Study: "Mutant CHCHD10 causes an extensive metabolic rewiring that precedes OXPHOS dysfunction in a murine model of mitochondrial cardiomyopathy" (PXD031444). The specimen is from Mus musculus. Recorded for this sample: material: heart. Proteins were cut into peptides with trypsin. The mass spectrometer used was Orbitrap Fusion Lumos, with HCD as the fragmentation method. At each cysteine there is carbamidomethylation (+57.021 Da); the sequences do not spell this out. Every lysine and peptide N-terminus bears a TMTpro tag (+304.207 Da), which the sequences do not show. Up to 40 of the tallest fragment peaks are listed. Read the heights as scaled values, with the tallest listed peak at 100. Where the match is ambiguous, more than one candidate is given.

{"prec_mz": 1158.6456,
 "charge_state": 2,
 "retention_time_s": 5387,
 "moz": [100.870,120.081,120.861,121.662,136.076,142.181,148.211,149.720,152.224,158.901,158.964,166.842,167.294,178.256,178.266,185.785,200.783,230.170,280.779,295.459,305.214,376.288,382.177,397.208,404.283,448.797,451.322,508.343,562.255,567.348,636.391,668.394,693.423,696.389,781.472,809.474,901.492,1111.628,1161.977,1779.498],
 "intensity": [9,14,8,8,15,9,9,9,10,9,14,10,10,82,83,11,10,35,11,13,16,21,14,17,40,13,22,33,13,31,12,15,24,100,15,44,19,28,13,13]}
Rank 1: VYEIPGLEPITYEGK [probable]
PTMs: only the fixed ones
Elemental formula: C96[13C]14H172N18[15N]4O31
Calculated mass: 2315.2910 Da
Share of listed intensity explained: 46%
Backbone bonds with an ion: 8 of 14
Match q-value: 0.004
From protein: Large ribosomal subunit protein mL37 (Mrpl37, Q921S7)
Residues: 49-63
Observed mass: 2315.277 Da
Fragment annotation: Imm-Y (136.076); tag ion (305.214); a1 (376.288); int EIPG (397.208); b1 (404.283); y1 (451.322); y2 (508.343); b2 (567.348); a3 (668.394); b3 (696.389); b4 (809.474); y5 (901.492); y7 (1111.628)